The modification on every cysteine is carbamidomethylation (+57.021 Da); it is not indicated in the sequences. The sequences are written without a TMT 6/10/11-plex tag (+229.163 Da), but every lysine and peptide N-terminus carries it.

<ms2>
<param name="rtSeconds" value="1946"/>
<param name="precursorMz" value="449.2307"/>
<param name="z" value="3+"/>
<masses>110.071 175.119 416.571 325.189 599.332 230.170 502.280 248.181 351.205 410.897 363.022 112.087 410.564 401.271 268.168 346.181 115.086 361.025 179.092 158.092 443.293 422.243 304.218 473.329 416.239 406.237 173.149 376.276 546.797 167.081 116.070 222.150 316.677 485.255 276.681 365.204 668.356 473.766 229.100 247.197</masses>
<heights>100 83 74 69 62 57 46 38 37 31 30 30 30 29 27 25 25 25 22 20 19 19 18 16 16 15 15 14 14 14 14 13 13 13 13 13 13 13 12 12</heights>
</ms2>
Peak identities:
* 110.071 = imm(H)
* 112.087 = imm(R-NH3)
* 158.092 = y1-NH3
* 175.119 = y1
* 222.150 = b2++
* 229.100 = internal PM
* 230.170 = cleaved tag
* 325.189 = b4-H3PO4++
* 416.571 = p-H3PO4+++
* 422.243 = b6-H3PO4++
* 443.293 = b2
* 485.255 = y4-NH3
* 502.280 = y4
* 599.332 = y5
* 668.356 = y6-H3PO4
Peptide call: GRHS(ph)PPMVR (0.99)
Modifications: phosphorylation on S4 | Formula: C51[13C]4H94N18[15N]O16PS | Precursor error: +1.0 ppm | Share of listed intensity explained: 55% | Bond coverage: 4 of 8 | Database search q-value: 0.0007 | Source protein: Phosphoribosyl pyrophosphate synthase-associated protein 2 (PRPSAP2, O60256) | Protein's organism: Homo sapiens | Measured neutral mass: 1344.670 Da | Specificity: one end was not made by the enzyme

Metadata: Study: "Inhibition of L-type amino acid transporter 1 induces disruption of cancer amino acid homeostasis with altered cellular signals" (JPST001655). The sample material stems from Homo sapiens. Conditions of this sample: material: biliary tract cancer cells; strain: KKU-100; time: 15 min; extract: Fe(III)-IMAC phosphopeptide enrichment. Protein cleavage by trypsin. Spectra were acquired on Q Exactive.